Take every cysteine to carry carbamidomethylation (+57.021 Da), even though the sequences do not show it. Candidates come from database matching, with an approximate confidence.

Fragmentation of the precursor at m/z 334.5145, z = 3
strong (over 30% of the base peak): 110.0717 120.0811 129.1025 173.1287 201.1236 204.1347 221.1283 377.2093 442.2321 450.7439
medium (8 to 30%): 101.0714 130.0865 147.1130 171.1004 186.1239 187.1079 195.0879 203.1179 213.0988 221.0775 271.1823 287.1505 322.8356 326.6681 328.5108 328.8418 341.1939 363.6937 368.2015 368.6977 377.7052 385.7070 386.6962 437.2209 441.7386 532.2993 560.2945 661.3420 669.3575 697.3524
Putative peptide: TFRQQHGK
Assignment confidence: 0.99
Modified residues: none; Chemical formula: C43H68N16O12; Theoretical neutral mass: 1000.5203 Da; Backbone bonds with an ion: 6 of 7; Taxon: Homo sapiens; Precursor neutral mass: 1000.522 Da
Peak annotations:
- Q immonium, 101.07
- H immonium, 110.07
- F immonium, 120.08
- y1-H2O, 129.10
- y1-NH3, 130.09
- y1, 147.11
- y3++, 171.10
- y2-H2O, 186.12
- y2-NH3, 187.11
- int HG, 195.09
- b3++, 203.12
- y2, 204.13
- a2, 221.13
- prec-H2O+++, 328.51
- prec-NH3+++, 328.84
- y3, 341.19
- y6-NH3++, 368.70
- y6++, 377.21
- y7-NH3++, 442.23
- y7++, 450.74
- int FRQQ, 560.29
- b5, 661.34

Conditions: This sample is of Homo sapiens origin. Recorded for this sample: method: Q Exactive, LC-MS/MS. The protease used was trypsin. How were the ions fragmented? By HCD.